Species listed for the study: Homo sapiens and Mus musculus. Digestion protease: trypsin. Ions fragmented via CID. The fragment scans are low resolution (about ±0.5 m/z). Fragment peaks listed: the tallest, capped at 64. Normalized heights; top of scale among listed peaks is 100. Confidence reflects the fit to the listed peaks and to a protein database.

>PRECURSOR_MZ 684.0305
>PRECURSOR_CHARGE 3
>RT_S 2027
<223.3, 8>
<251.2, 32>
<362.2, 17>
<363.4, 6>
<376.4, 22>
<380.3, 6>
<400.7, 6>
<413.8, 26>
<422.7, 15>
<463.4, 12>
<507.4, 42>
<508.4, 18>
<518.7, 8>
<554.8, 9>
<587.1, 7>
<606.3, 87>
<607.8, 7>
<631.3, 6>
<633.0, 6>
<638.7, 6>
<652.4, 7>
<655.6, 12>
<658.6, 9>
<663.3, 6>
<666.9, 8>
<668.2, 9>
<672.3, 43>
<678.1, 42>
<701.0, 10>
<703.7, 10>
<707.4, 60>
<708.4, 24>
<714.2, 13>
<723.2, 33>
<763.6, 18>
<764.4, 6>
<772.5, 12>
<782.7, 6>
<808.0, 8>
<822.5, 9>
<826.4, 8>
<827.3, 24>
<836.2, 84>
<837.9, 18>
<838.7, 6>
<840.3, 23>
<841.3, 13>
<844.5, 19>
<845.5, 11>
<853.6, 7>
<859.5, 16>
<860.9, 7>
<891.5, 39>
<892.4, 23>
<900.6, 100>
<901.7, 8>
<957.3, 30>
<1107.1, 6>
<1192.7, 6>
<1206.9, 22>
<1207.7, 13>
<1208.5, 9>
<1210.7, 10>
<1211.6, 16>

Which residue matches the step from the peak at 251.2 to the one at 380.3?
The distance between the peaks is 129.1, which fits the residue mass of glutamate (E), 129.0.

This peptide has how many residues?
Peptide length = 17 residues.

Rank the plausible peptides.
HLEGGC[Carbamidomethyl]SVPVAVHTVMK[TMT6plex] (99%)

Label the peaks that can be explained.
y1 376.4
y2 507.4
y4 707.4
y5 844.5
y5++ 422.7
y9 1210.7
y10++ 655.6
y14++ 836.2
y15++ 900.6
y16++ 957.3
y16+++ 638.7
b2 251.2
b3 380.3
b8 840.3
b10++ 518.7
b13++ 672.3
b14++ 723.2
b15++ 772.5
b16++ 837.9
y5-H2O 826.4
y9-H2O 1192.7
y15-H2O++ 891.5
b3-H2O 362.2
b8-H2O 822.5
b13-H2O++ 663.3
b14-H2O++ 714.2
b15-H2O++ 763.6
a2 223.3
y3 or y9++ 606.3
precursor-H2O+++ 678.1
b3-H2O iso1 363.4
y2 iso1 508.4
y4 iso1 708.4
b8 iso1 841.3
y5 iso1 845.5

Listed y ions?
y1, y2, y4, y5, y9, y10, y14, y15 and y16.

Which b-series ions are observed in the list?
b2, b3, b8, b10, b13, b14, b15 and b16.